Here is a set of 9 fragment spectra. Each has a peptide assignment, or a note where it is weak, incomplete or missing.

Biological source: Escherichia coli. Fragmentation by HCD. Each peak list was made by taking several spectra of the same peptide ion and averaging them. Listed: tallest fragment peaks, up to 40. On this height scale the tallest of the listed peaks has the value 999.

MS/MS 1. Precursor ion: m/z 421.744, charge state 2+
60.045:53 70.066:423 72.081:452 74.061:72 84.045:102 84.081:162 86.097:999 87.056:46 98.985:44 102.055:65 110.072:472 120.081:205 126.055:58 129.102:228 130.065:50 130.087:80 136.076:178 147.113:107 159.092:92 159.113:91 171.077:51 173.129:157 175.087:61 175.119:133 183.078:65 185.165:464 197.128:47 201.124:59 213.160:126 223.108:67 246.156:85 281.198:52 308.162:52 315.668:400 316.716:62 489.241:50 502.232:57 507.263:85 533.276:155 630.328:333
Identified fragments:
- 147.113: y1
- 533.276: y5
- 630.328: y6
- 315.668: y6²⁺
- 213.160: b2
- 129.102: y1-H2O
- 130.087: y1-NH3
- 185.165: a2
- 197.128: internal VP
- 70.066: imm P
- 72.081: imm V
- 74.061: imm T
- 84.081: imm K-NH3
- 86.097: imm L/I
Interpretation: IVPPMTGK (probable)

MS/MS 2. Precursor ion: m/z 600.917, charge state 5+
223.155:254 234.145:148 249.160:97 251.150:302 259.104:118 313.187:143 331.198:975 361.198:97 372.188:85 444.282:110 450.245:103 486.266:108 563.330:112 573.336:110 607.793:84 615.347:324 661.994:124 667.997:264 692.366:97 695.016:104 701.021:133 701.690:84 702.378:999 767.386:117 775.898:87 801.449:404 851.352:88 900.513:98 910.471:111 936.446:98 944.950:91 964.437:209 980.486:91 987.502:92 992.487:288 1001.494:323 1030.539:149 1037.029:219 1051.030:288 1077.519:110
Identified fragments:
- 234.145: y2
- 331.198: y3
- 444.282: y4
- 615.347: y6
- 702.378: y7
- 801.449: y8
- 900.513: y9
- 964.437: b8
- 1077.519: b9
- 607.793: b10²⁺
- 1001.494: b18²⁺
- 667.997: b18³⁺
- 1051.030: b19²⁺
- 701.021: b19³⁺
- 313.187: y3-H2O
- 992.487: b18-H2O²⁺
- 249.160: a2
- 936.446: a8
- 223.155: internal IH-CO
- 251.150: internal IH
- 259.104: internal SGN
- 372.188: internal SGNL
Interpretation: IYDRETGEIHYGRVPAGSVVVSGNLPSK (probable)

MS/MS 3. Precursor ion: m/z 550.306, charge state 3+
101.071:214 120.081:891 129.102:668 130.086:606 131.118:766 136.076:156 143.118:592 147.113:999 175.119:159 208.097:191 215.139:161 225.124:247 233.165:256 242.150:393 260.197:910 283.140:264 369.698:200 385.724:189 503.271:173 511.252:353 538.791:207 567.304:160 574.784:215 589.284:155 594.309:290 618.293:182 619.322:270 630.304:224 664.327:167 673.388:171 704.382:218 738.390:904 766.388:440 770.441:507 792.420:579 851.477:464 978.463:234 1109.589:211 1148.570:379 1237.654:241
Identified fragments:
- 147.113: y1
- 260.197: y2
- 792.420: y7
- 1109.589: y10
- 1237.654: y12
- 619.322: y12²⁺
- 704.382: y14²⁺
- 242.150: b2
- 129.102: y1-H2O
- 130.086: y1-NH3
- 225.124: b2-NH3
- 283.140: internal PAN
- 101.071: imm Q
- 120.081: imm F
Interpretation: IQGIGAGFIPANLDLK, carrying a sodium ion in place of a proton (+21.982 Da) at an undetermined site (probable)

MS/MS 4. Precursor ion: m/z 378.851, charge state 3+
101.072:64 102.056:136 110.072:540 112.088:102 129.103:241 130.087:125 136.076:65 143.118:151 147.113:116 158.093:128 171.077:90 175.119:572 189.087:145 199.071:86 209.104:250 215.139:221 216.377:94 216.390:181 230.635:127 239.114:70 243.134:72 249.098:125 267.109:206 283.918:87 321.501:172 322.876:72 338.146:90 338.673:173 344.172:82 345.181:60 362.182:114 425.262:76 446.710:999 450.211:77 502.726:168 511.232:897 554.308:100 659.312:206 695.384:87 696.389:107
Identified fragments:
- 175.119: y1
- 230.635: y3²⁺
- 338.673: y5²⁺
- 446.710: y7²⁺
- 511.232: y8²⁺
- 243.134: b2
- 158.093: y1-NH3
- 659.312: y5-NH3
- 215.139: a2
- 102.056: imm E
- 112.088: imm R-NH3
Interpretation: IESESERER (secure)

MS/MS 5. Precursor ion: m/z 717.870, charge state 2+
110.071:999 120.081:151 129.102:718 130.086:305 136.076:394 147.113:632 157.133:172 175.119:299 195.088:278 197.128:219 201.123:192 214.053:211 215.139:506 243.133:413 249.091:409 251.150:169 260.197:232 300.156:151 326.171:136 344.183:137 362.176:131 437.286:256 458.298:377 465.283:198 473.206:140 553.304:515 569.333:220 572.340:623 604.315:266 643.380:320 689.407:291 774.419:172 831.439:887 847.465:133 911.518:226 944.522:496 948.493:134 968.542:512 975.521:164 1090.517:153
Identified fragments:
- 147.113: y1
- 260.197: y2
- 572.340: y5
- 643.380: y6
- 774.419: y7
- 831.439: y8
- 944.522: y9
- 243.133: b2
- 344.183: b3
- 129.102: y1-H2O
- 130.086: y1-NH3
- 326.171: b3-H2O
- 473.206: b4-H2O
- 215.139: a2
- 249.091: internal TM[Oxidation]
- 362.176: internal TM[Oxidation]L
Interpretation: IETM[Oxidation]LGMAPNTLK (secure)

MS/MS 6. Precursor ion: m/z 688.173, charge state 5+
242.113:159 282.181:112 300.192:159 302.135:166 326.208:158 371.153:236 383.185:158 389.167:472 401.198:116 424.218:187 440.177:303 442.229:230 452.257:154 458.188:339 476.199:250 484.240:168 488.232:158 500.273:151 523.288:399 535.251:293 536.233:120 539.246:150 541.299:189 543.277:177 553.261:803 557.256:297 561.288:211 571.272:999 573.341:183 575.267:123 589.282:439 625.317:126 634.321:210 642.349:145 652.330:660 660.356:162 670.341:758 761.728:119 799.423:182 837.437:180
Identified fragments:
- 837.437: y6
- 761.728: y20³⁺
- 799.423: y21³⁺
- 625.317: y4-H2O
- 670.341: y11-NH3²⁺
Interpretation: IVTGVTASQALLDEAVRLGADAVIVHHGYFWK (uncertain)

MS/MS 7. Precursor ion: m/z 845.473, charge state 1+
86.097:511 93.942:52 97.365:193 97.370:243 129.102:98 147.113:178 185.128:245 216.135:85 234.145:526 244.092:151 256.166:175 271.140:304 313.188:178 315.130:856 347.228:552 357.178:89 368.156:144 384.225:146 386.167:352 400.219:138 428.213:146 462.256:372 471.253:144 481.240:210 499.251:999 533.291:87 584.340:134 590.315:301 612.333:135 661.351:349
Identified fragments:
- 147.113: y1
- 234.145: y2
- 347.228: y3
- 462.256: y4
- 533.291: y5
- 590.315: y6
- 661.351: y7
- 185.128: b2
- 256.166: b3
- 313.188: b4
- 384.225: b5
- 499.251: b6
- 612.333: b7
- 129.102: y1-H2O
- 216.135: y2-H2O
- 481.240: b6-H2O
- 471.253: a6
- 584.340: a7
- 244.092: internal GAD
- 271.140: internal AAGA
- 315.130: internal AGAD
- 357.178: internal GADI
- 86.097: imm L/I
Interpretation: IAAGADISK (secure)

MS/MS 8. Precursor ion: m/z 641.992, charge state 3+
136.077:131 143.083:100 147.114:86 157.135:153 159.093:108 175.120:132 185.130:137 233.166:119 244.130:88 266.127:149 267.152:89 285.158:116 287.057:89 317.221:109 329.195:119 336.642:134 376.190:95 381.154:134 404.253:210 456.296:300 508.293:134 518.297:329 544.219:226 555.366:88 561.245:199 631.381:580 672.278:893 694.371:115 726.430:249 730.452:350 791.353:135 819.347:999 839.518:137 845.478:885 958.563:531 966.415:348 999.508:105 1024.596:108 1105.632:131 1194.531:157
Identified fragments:
- 175.120: y1
- 508.293: y4
- 694.371: y5
- 999.508: y8
- 136.077: imm Y
- 159.093: imm W
Interpretation: IMPNIPQMSAFWYAVR (probable)

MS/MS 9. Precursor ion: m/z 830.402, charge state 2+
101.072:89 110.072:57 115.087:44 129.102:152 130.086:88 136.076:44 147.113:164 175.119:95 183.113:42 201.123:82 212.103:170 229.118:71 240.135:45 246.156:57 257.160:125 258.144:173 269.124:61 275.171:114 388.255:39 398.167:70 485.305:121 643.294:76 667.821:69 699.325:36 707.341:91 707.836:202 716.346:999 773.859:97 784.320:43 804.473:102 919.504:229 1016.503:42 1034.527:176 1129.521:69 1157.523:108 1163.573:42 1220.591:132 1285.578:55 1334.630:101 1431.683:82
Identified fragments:
- 147.113: y1
- 275.171: y2
- 388.255: y3
- 485.305: y4
- 804.473: y6
- 919.504: y7
- 1034.527: y8
- 1163.573: y9
- 1220.591: y10
- 1334.630: y11
- 667.821: y11²⁺
- 1431.683: y12
- 716.346: y12²⁺
- 773.859: y13²⁺
- 229.118: b2
- 129.102: y1-H2O
- 130.086: y1-NH3
- 257.160: y2-H2O
- 258.144: y2-NH3
- 707.341: y12-H2O²⁺
- 707.836: y12-NH3²⁺
- 201.123: a2
- 212.103: internal PN
- 269.124: internal PNG
- 398.167: internal PNGE
- 101.072: imm Q
- 136.076: imm Y
Interpretation: IDPNGEN[Deamidated]DRYPLQK (secure)